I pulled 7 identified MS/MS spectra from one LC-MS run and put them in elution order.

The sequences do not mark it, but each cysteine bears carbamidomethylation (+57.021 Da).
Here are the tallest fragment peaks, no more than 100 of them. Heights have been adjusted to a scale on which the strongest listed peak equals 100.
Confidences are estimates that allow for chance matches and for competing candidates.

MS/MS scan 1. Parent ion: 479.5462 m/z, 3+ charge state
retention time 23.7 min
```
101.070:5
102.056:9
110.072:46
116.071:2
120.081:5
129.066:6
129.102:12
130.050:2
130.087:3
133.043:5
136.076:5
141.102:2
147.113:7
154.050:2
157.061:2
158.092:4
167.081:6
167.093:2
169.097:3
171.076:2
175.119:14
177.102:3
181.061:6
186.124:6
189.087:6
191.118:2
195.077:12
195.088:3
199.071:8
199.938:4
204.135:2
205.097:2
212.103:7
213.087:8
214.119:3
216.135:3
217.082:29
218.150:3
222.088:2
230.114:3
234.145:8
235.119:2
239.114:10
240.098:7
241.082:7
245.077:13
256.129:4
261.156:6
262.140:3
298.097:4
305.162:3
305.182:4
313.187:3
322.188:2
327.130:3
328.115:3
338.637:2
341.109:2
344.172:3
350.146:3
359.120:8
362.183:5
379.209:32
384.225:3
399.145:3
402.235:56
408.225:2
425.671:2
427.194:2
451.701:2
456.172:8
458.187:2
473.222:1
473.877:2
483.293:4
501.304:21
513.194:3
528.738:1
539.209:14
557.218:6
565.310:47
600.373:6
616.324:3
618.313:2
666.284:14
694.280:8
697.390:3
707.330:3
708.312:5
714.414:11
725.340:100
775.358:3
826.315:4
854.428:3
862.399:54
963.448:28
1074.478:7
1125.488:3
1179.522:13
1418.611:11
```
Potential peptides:
1) QESETHCSVGFR	0.99
Fragment annotation:
* 101.070 = a1
* 102.056 = immonium E
* 110.072 = immonium H
* 120.081 = immonium F
* 133.043 = immonium C(cam)
* 158.092 = y1-NH3
* 175.119 = y1
* 177.102 = internal-GF-CO
* 189.087 = internal-ES-CO
* 199.071 = internal-ES-H2O
* 205.097 = internal-GF
* 217.082 = internal-ES
* 230.114 = a2
* 239.114 = internal-TH
* 240.098 = b2-H2O
* 241.082 = b2-NH3
* 298.097 = internal-HC
* 305.162 = y2-NH3
* 322.188 = y2
* 327.130 = b3-H2O
* 328.115 = b3-NH3
* 362.183 = y3-NH3
* 379.209 = y3
* 399.145 = internal-THC
* 456.172 = b4-H2O
* 473.222 = y8-H2O(2+)
* 557.218 = b5-H2O
* 565.310 = y5
* 694.280 = b6-H2O
* 707.330 = y6-H2O
* 708.312 = y6-NH3
* 725.340 = y6
* 862.399 = y7
* 963.448 = y8
* 1074.478 = y9-H2O
* 1179.522 = y10
Probably mixed in: DENVVPASK, 2+, precursor 479.75. Ions: y1 147.113, y2 234.145, b2 245.077, y3 305.182, b3 359.120, y4 402.235, b4 458.187, y5 501.304, y6 600.373, y7 714.414

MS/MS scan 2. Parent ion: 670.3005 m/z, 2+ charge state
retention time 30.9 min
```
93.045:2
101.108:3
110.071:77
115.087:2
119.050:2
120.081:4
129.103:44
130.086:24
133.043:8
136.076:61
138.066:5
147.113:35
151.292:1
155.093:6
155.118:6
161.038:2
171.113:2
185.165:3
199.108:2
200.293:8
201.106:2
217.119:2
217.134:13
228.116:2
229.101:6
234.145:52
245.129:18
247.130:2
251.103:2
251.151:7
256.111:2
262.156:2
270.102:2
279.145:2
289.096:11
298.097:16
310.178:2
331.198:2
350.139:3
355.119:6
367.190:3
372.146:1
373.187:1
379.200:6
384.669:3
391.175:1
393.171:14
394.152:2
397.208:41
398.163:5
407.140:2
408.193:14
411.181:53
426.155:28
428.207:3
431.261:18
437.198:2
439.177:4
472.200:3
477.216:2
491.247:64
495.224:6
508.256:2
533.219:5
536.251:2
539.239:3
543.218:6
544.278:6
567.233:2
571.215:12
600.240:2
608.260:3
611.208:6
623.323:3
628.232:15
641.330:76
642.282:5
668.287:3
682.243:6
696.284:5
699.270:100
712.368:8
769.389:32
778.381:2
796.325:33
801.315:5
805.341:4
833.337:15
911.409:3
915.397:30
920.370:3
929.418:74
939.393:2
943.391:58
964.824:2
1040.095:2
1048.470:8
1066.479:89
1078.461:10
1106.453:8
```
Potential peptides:
1) CLHCGAPFYSK	0.99
Fragment annotation:
* 101.108 = immonium K
* 110.071 = immonium H
* 120.081 = immonium F
* 129.103 = y1-H2O
* 130.086 = y1-NH3
* 133.043 = a1
* 136.076 = immonium Y
* 147.113 = y1
* 217.119 = y2-NH3
* 217.134 = internal-PF-CO
* 234.145 = y2
* 245.129 = internal-PF
* 251.103 = internal-YS
* 251.151 = internal-LH
* 256.111 = b2-H2O
* 270.102 = internal-HC-CO
* 289.096 = internal-CGA
* 298.097 = internal-HC
* 350.139 = b6(2+)
* 355.119 = internal-HCG
* 373.187 = internal-GAPF
* 379.200 = y3-H2O
* 393.171 = b3-H2O
* 397.208 = y3
* 408.193 = internal-PFY
* 411.181 = b3
* 426.155 = internal-HCGA
* 472.200 = b8(2+)
* 495.224 = internal-PFYS
* 543.218 = a4
* 544.278 = y4
* 571.215 = b4
* 600.240 = a5
* 623.323 = y5-H2O
* 628.232 = b5
* 641.330 = y5
* 699.270 = b6
* 712.368 = y6
* 769.389 = y7
* 796.325 = b7
* 911.409 = y8-H2O
* 915.397 = a8
* 929.418 = y8
* 943.391 = b8
* 1048.470 = y9-H2O
* 1066.479 = y9
* 1078.461 = a9
* 1106.453 = b9

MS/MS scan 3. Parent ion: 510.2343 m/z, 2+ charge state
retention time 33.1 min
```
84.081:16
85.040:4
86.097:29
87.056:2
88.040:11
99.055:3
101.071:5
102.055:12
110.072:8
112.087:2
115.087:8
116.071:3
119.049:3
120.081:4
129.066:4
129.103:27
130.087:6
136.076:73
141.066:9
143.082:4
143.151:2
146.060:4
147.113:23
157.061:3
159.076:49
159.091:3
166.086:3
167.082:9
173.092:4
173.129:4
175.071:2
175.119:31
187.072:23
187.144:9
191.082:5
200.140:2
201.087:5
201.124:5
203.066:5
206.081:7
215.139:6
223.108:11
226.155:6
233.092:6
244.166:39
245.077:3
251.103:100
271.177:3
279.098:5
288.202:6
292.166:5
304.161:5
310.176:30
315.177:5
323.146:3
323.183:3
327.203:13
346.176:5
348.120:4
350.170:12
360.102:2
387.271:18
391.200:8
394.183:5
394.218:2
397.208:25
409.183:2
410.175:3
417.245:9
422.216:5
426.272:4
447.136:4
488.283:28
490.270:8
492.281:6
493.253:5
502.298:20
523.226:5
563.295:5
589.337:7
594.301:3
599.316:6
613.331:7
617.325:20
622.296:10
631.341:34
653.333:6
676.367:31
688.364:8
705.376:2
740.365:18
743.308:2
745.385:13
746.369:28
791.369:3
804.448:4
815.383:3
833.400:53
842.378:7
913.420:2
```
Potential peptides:
1) DASDEDVLR	0.99
Fragment annotation:
* 86.097 = immonium L/I
* 88.040 = a1
* 102.055 = immonium E
* 112.087 = immonium R-NH3
* 159.076 = a2
* 175.119 = y1
* 187.072 = b2
* 271.177 = y2-NH3
* 288.202 = y2
* 360.102 = internal-DED
* 387.271 = y3
* 447.136 = internal-SDED
* 502.298 = y4
* 613.331 = y5-H2O
* 631.341 = y5
* 746.369 = y6
* 815.383 = y7-H2O
* 833.400 = y7
Probably mixed in: VGGHAAEYGAEALER, 3+, precursor 510.58. Ions: y2 304.161, y3 417.245, b5 422.216, y4 488.283, b6 493.253, y5 617.325, b7 622.296, y6 688.364, y7 745.385, b9 842.378, b10 913.420

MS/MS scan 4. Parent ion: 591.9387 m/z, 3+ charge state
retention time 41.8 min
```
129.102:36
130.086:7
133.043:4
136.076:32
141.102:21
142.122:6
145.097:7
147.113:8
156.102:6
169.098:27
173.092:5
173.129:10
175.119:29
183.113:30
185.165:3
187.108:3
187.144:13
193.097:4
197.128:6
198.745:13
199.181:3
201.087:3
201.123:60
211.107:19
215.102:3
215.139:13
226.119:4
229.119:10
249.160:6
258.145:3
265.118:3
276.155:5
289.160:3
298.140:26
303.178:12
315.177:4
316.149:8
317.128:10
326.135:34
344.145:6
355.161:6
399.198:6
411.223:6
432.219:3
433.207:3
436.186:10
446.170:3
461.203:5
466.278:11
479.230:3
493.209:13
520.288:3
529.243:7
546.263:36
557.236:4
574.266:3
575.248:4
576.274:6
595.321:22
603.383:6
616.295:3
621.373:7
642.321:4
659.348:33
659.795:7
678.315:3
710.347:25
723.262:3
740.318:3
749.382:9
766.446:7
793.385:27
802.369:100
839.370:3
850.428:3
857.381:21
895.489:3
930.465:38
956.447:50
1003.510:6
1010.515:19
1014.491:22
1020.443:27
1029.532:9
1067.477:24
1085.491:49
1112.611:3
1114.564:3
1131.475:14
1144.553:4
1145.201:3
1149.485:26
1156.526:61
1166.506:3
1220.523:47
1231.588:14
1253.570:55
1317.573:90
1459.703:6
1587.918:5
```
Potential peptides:
1) EVDIPAEYM(ox)DEYKR	0.99
Fragment annotation:
* 136.076 = immonium Y
* 175.119 = y1
* 201.123 = a2
* 211.107 = b2-H2O
* 229.119 = b2
* 289.160 = y4-H2O(2+)
* 298.140 = internal-PAE
* 316.149 = a3
* 326.135 = b3-H2O
* 344.145 = b3
* 411.223 = internal-IPAE
* 461.203 = internal-PAEY
* 466.278 = y3
* 575.248 = y8(2+)
* 595.321 = y4
* 710.347 = y5
* 723.262 = internal-PAEYM(ox)D
* 793.385 = y6-CH4SO
* 839.370 = y6-H2O
* 857.381 = y6
* 956.447 = y7-CH4SO
* 1020.443 = y7
* 1085.491 = y8-CH4SO
* 1131.475 = y8-H2O
* 1149.485 = y8
* 1156.526 = y9-CH4SO
* 1220.523 = y9
* 1317.573 = y10
Probably mixed in: ITVDISDVKPESAENR, 3+, precursor 591.64. Ions: b2 215.139, y5 576.274, y7 802.369, y8 930.465, y9 1029.532, y10 1144.553, y11 1231.588, y13 1459.703

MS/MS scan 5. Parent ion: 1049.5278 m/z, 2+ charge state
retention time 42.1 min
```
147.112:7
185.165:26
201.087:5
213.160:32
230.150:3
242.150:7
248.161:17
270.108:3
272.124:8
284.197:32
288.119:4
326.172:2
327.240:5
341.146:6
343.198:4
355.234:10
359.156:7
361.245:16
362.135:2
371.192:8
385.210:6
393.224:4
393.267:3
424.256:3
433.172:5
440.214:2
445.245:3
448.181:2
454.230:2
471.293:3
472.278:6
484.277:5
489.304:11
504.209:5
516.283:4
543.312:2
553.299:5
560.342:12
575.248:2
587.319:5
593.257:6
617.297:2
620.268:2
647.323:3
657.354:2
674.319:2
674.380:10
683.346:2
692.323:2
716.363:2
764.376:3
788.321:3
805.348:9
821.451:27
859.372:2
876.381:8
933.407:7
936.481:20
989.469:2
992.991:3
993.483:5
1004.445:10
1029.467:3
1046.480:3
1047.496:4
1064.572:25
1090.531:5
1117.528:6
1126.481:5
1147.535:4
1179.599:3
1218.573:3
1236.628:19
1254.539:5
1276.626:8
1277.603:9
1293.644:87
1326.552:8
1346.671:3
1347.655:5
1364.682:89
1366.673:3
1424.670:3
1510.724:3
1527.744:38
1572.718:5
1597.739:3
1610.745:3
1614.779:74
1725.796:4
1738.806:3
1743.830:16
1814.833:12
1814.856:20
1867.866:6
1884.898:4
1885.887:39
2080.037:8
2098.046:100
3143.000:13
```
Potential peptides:
1) IVAAESYAGGDKDFNAQLTK	0.99
Fragment annotation:
* 147.112 = y1
* 185.165 = a2
* 201.087 = internal-AE
* 213.160 = b2
* 230.150 = y2-H2O
* 242.150 = internal-QL
* 248.161 = y2
* 270.108 = internal-AES-H2O
* 272.124 = internal-AAE
* 284.197 = b3
* 288.119 = internal-AES
* 327.240 = a4
* 343.198 = internal-QLT
* 355.234 = b4
* 359.156 = internal-DKD
* 361.245 = y3
* 371.192 = internal-VAAE
* 448.181 = internal-DFNA
* 471.293 = y4-H2O
* 472.278 = y4-NH3
* 484.277 = b5
* 489.304 = y4
* 543.312 = y5-NH3
* 553.299 = b6-H2O
* 560.342 = y5
* 647.323 = y12(2+)
* 657.354 = y6-NH3
* 674.380 = y6
* 716.363 = b7-H2O
* 764.376 = y14(2+)
* 821.451 = y7
* 936.481 = y8
* 992.991 = y19(2+)
* 1064.572 = y9
* 1179.599 = y10
* 1236.628 = y11
* 1276.626 = y12-NH3
* 1277.603 = b13
* 1293.644 = y12
* 1346.671 = y13-H2O
* 1347.655 = y13-NH3
* 1364.682 = y13
* 1424.670 = b14
* 1510.724 = y14-NH3
* 1527.744 = y14
* 1597.739 = y15-NH3
* 1614.779 = y15
* 1725.796 = y16-H2O
* 1743.830 = y16
* 1814.856 = y17
* 1885.887 = y18
* 2098.046 = p

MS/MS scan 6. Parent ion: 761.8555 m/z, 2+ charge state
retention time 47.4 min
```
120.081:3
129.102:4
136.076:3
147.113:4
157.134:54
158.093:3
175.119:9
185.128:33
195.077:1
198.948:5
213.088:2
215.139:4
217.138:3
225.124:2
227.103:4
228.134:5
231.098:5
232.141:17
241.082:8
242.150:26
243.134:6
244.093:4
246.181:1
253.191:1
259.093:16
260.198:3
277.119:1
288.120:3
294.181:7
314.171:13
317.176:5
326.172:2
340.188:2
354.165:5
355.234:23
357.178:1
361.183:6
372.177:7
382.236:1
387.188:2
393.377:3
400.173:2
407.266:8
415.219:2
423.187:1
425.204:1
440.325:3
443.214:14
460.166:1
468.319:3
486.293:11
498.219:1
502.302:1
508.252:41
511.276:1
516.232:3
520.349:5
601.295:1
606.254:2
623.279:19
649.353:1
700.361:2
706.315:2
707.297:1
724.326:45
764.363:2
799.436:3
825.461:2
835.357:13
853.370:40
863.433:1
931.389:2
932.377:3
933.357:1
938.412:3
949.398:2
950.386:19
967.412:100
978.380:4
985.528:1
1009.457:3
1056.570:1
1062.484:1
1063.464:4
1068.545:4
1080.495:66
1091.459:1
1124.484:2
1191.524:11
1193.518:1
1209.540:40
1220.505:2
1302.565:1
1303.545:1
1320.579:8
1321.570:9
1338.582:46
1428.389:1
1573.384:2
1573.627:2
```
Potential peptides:
1) AIEELNETDFEGR	0.99
Fragment annotation:
* 120.081 = immonium F
* 157.134 = a2
* 158.093 = y1-NH3
* 175.119 = y1
* 185.128 = b2
* 213.088 = internal-ET-H2O
* 215.139 = internal-IE-CO
* 225.124 = internal-IE-H2O
* 228.134 = internal-LN
* 231.098 = internal-ET
* 232.141 = y2
* 241.082 = internal-EE-H2O
* 243.134 = internal-IE
* 244.093 = internal-NE
* 259.093 = internal-EE
* 277.119 = internal-FE
* 314.171 = b3
* 354.165 = internal-IEE-H2O
* 357.178 = internal-ELN
* 361.183 = y3
* 372.177 = internal-IEE
* 415.219 = a4
* 425.204 = b4-H2O
* 443.214 = b4
* 460.166 = internal-NETD
* 508.252 = y4
* 606.254 = y5-NH3
* 623.279 = y5
* 706.315 = y6-H2O
* 707.297 = y6-NH3
* 724.326 = y6
* 835.357 = y7-H2O
* 853.370 = y7
* 949.398 = y8-H2O
* 950.386 = y8-NH3
* 967.412 = y8
* 1062.484 = y9-H2O
* 1063.464 = y9-NH3
* 1080.495 = y9
* 1191.524 = y10-H2O
* 1209.540 = y10
* 1320.579 = y11-H2O
* 1338.582 = y11

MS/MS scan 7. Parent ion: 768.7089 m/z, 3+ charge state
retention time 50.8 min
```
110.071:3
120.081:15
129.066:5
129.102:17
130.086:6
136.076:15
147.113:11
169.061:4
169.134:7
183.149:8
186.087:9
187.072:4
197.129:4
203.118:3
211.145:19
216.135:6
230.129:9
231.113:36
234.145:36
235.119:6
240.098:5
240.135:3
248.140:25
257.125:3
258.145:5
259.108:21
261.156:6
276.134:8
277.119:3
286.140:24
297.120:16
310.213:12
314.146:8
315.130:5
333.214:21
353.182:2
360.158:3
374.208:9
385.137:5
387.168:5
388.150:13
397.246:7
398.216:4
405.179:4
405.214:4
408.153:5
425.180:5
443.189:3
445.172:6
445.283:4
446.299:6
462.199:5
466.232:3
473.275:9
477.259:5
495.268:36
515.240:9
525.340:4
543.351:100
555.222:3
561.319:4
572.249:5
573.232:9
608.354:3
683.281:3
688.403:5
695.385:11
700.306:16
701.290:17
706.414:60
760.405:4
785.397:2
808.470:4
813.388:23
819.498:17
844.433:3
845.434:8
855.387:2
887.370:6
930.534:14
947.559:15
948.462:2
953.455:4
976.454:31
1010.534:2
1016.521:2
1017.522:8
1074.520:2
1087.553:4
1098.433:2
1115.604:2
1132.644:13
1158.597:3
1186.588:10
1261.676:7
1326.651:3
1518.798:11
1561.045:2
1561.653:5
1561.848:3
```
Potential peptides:
1) GDLIPVGPDDGSGNSDISLPHNK	0.90
Fragment annotation:
* 110.071 = immonium H
* 129.102 = y1-H2O
* 130.086 = y1-NH3
* 147.113 = y1
* 248.140 = y4(2+)
* 258.145 = a3
* 261.156 = y2
* 286.140 = b3
* 398.216 = y3
* 477.259 = y4-H2O
* 495.268 = y4
* 608.354 = y5
* 695.385 = y6
* 808.470 = y7
* 855.387 = y17(2+)
* 953.455 = y19(2+)
* 1010.534 = y9
Probably mixed in: QFEGQQIYPLVSK, 2+, precursor 768.91. Ions: y2 234.145, b2 276.134, y3 333.214, b3 405.179, y4 446.299, b4 462.199, y5 543.351, y6 706.414, y7 819.498, y8 947.559, y10 1132.644, y11 1261.676

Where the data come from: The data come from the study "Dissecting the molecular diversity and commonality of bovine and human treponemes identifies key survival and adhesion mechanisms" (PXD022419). Comparative genomics of bovine digital dermatitis treponemes, human treponemes and a bovine gastrointestinal treponeme, supported by shotgun proteomics of the sequenced strains grown in routine culture. Proteomes were used to confirm expression of genes unique to bovine strains, such as the phosphate utilisation cluster and the mannuronic acid sugar pathway. Conditions of this sample: organism: Treponema phagedenis; material: cell pellet. Digestion of the proteins employed trypsin. Mass spectrometer: Q Exactive.